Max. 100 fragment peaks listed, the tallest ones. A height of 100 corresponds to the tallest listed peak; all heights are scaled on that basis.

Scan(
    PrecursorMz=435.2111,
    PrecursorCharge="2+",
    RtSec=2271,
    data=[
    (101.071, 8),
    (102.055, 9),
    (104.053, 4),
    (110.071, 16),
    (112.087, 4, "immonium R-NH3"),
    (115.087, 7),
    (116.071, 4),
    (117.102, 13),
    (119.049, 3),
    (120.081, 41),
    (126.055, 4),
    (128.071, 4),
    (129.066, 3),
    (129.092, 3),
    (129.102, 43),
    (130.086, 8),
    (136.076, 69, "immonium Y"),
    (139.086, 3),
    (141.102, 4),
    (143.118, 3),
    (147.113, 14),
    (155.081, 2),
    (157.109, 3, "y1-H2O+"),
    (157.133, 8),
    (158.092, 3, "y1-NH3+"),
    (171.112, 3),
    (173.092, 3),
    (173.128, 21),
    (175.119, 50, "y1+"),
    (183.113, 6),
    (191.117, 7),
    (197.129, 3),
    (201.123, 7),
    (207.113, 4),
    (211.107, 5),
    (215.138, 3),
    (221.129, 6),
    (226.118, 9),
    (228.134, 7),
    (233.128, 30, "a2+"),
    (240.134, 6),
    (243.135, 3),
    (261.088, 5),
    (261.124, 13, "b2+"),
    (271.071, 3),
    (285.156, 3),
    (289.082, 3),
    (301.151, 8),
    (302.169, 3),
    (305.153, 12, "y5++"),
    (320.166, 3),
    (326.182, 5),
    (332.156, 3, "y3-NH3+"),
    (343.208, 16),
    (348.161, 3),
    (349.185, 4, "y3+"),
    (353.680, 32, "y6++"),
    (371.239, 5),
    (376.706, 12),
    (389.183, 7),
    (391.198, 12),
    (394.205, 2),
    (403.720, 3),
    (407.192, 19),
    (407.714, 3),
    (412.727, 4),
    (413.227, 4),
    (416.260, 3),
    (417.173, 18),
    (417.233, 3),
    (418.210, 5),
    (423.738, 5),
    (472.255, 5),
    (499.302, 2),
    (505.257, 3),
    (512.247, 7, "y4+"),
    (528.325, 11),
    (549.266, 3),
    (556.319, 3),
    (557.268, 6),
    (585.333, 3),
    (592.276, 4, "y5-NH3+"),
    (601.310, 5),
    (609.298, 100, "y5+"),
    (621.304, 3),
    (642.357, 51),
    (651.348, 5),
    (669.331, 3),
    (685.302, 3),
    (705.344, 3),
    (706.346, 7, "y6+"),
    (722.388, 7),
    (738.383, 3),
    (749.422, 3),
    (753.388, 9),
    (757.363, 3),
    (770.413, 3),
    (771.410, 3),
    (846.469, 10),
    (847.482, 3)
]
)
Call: YPPYSSR [firm]
PTMs: none
Chemical formula: C40H56N10O12
Precursor error: -0.3 ppm
Intensity explained: 36%
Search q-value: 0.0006
Species: Mus musculus
Observed mass: 868.408 Da

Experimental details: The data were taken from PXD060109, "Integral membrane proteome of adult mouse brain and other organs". The sample derives from Mus musculus. Recorded for this sample: genotype: wild type; material: spleen; extract: integral membrane fraction (carbonate-extracted); time: adult. The proteins had been digested by trypsin.